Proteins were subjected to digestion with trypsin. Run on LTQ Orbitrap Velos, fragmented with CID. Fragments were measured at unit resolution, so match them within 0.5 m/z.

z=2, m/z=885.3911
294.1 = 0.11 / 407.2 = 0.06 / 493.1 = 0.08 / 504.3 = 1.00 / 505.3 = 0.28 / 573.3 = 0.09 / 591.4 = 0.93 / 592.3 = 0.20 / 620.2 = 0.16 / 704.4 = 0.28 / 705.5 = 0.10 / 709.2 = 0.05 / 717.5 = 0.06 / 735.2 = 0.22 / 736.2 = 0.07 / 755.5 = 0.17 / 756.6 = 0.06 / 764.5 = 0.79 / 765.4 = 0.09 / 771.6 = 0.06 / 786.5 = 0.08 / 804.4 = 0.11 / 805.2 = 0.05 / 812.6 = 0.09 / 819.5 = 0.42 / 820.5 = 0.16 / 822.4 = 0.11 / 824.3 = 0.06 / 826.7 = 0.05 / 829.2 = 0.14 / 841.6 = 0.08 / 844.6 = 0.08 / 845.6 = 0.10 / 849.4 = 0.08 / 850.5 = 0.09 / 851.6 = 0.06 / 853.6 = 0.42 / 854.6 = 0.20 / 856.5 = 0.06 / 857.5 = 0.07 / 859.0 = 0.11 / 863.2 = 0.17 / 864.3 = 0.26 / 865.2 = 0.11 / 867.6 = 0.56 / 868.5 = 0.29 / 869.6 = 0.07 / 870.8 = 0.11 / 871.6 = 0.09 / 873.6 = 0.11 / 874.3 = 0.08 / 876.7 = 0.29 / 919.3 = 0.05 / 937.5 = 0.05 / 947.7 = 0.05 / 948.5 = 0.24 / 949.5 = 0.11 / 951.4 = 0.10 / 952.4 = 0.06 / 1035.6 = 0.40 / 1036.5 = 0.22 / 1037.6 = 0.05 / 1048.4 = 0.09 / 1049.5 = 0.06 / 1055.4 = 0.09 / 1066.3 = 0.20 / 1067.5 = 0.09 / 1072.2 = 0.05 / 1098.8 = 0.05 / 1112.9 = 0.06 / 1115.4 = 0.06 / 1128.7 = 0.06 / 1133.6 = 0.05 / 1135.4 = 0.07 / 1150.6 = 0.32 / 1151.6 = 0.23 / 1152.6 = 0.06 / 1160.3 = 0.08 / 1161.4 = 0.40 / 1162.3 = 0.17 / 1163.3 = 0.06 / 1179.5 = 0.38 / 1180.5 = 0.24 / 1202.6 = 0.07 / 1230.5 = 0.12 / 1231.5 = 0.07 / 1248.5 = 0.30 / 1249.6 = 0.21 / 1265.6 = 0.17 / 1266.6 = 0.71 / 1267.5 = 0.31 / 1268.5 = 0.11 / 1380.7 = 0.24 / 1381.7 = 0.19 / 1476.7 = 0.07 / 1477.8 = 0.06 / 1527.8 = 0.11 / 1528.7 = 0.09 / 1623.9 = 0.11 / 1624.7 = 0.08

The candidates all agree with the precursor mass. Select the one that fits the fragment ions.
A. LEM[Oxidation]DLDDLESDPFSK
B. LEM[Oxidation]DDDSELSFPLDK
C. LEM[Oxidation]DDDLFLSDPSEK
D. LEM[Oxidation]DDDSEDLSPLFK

Final answer: D, LEM[Oxidation]DDDSEDLSPLFK.

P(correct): 0.99
Peak annotations: 294.1 is y2, 407.2 is y3, 504.3 is y4, 573.3 is y5-18, 591.4 is y5, 592.3 is y5 iso1, 620.2 is b5, 704.4 is y6, 705.5 is y6 iso1, 735.2 is b6, 736.2 is b6 iso1, 755.5 is y13-18(2+), 764.5 is y13(2+), 804.4 is b7-18, 805.2 is b7-18 iso1, 819.5 is y7, 820.5 is y7 iso1, 822.4 is b7, 829.2 is y14(2+), 876.7 is p-18(2+), 948.5 is y8, 949.5 is y8 iso1, 951.4 is b8, 952.4 is b8 iso1, 1035.6 is y9, 1036.5 is y9 iso1, 1048.4 is b9-18, 1049.5 is b9-18 iso1, 1066.3 is b9, 1067.5 is b9 iso1, 1133.6 is y10-17, 1150.6 is y10, 1151.6 is y10 iso1, 1161.4 is b10-18, 1162.3 is b10-18 iso1, 1179.5 is b10, 1180.5 is b10 iso1, 1248.5 is b11-18 or y11-17, 1265.6 is y11, 1266.6 is b11, 1267.5 is b11 iso1, 1380.7 is y12, 1381.7 is y12 iso1, 1476.7 is b13, 1477.8 is b13 iso1, 1527.8 is y13, 1528.7 is y13 iso1